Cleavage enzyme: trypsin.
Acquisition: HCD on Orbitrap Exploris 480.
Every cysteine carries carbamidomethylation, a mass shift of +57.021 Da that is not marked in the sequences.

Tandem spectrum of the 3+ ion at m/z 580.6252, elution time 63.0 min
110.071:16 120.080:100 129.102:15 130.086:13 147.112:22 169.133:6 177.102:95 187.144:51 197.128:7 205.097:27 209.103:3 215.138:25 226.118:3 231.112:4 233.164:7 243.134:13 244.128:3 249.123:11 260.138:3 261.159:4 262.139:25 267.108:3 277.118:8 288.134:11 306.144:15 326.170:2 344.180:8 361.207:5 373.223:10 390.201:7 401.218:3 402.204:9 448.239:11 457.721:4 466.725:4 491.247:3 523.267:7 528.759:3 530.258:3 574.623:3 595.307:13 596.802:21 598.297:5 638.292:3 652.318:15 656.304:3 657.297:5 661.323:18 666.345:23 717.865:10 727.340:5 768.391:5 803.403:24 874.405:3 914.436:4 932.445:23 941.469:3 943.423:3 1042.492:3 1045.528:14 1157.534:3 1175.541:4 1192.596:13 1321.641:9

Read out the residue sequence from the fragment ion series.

The precursor at m/z 580.6252 with charge 3+ has a neutral mass of 1738.854 Da.

y series, C-terminal residue first, counted from water plus a proton (19.018):
y1 147.112: +128.094 = K
y2 262.139: +115.027 = D
y3 361.207: +99.068 = V
y4 448.239: +87.032 = S
y5 595.307: +147.068 = F
y6 666.345: +71.038 = A
y7 803.403: +137.058 = H
y8 932.445: +129.042 = E
y9 1045.528: +113.083 = L/I
y10 1192.596: +147.068 = F
y11 1321.641: +129.045 = E
Gap from the last y ion to MH+: 418.22 = an unresolved gap

b series, read from the N-terminus, starting from a proton (1.007):
b2 205.097: +204.090 = tentatively F + G, order unknown
b3 306.144: +101.047 = T

Given the precursor mass, the b ion at 306.144 and the y ion at 1321.641 break bonds that are 113.08 apart: L/I

These steps get as far as [204.090]TLEFLEHAFSVDK, leaving the gaps open. L is written for L/I.

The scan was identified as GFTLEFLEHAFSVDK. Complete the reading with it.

- GF: calculated 204.090, observed 204.090
The peptide's calculated mass is 1738.857 Da.

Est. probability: 0.99
Peaks accounted for:
y_1	147.112
y_2	262.139
y_3	361.207
y_4	448.239
y_5	595.307
y_6	666.345
y_7	803.403
y_7++	402.204
y_8	932.445
y_8++	466.725
y_9	1045.528
y_9++	523.267
y_10	1192.596
y_10++	596.802
y_11	1321.641
y_11++	661.323
y_12++	717.865
y_13++	768.391
b_2	205.097
b_3	306.144
y_1-H2O	129.102
y_1-NH3	130.086
y_2-H2O	244.128
y_3-NH3	344.180
y_8-H2O	914.436
y_8-H2O++	457.721
y_11-H2O++	652.318
b_3-H2O	288.134
b_4-H2O	401.218
b_5-H2O	530.258
b_9-H2O++	528.759
a_2	177.102
precursor-H2O+++	574.623
int. TL-CO	187.144
int. TL-H2O	197.128
int. HA	209.103
int. TL	215.138
int. FT-H2O	231.112
int. FL-CO	233.164
int. LE	243.134
int. FT	249.123
int. FL	261.159
int. EH	267.108
int. EF	277.118
int. LEF	390.201
int. FTLE	491.247
imm. H	110.071
imm. F	120.080